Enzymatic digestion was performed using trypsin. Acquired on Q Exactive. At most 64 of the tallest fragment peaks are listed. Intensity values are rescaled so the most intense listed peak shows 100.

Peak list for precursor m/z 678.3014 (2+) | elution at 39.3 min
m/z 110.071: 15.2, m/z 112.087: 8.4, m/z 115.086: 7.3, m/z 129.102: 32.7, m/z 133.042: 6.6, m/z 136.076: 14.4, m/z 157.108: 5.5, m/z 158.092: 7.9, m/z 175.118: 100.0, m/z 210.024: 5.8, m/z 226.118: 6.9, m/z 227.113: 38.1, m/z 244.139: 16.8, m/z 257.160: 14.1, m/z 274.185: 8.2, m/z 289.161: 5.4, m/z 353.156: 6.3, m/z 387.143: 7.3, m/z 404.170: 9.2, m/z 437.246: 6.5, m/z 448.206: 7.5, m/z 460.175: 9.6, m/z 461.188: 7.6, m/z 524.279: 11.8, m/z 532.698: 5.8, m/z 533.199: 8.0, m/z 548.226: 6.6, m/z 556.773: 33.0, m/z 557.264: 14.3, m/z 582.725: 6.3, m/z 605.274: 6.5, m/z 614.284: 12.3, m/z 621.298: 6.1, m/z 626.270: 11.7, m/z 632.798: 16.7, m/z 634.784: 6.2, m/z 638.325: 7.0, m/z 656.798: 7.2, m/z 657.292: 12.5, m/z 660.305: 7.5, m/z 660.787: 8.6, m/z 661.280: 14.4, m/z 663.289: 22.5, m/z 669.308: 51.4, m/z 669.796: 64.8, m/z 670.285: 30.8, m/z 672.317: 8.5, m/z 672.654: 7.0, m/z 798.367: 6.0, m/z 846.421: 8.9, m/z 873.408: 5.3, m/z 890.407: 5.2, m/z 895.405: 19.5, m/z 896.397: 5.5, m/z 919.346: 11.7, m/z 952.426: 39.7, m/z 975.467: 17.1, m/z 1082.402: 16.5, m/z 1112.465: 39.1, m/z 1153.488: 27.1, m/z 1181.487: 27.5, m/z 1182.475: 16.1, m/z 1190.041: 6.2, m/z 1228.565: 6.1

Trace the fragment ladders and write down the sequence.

From precursor m/z 678.3014 and charge 2+, the neutral mass comes to 1354.588 Da.

Stepping through the y ions from the C-terminus, beginning from water plus a proton (19.018):
y1 175.118: +156.100 = R
y2 274.185: +99.067 = V
y3 437.246: +163.061 = Y
y4 524.279: +87.033 = S
y5 638.325: +114.046 = N
y6 798.367: +160.042 = C(+57.02)
y7 895.405: +97.038 = P
y8 952.426: +57.021 = G
y9 1112.465: +160.039 = C(+57.02)
Difference between MH+ and the last y ion: 243.13 = perhaps D + K, or R + S (order unknown)

b series, N-terminal end first, starting from the mass of a proton (1.007):
b2 244.139: +243.132 = perhaps D + K, or R + S (order unknown)
b3 404.170: +160.031 = C(+57.02)
b4 461.188: +57.018 = G
b 919.346: +458.158 = an unread stretch
b 1082.402: +163.056 = Y
b 1181.487: +99.085 = V
Last b ion to MH+ minus water: 156.10 = R

The steps fix {243.132}C(cam)GPC(cam)NSYVR, where a mass stands for residues that they leave open.

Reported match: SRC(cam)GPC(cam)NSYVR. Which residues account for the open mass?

- SR: calculated 243.133, observed 243.132
The whole peptide comes to 1354.587 Da, against 1354.588 measured.

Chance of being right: 99%
Fragment ions: 112.09 immonium R-17, 133.04 immonium C(cam), 136.08 immonium Y, 157.11 y1-18, 158.09 y1-17, 175.12 y1, 227.11 b2-17, 244.14 b2, 257.16 y2-17, 274.19 y2, 387.14 b3-17, 404.17 b3, 437.25 y3, 448.21 y7(2+), 460.18 b8(2+), 461.19 b4, 524.28 y4, 532.70 b9-18(2+), 533.20 b9-17(2+), 548.23 y9-17(2+), 582.73 b10-17(2+), 621.30 y5-17, 626.27 y10-17(2+), 634.78 y10(2+), 638.33 y5, 669.80 p-17(2+), 798.37 y6, 895.41 y7, 919.35 b8, 952.43 y8, 1082.40 b9, 1112.47 y9, 1153.49 a10, 1181.49 b10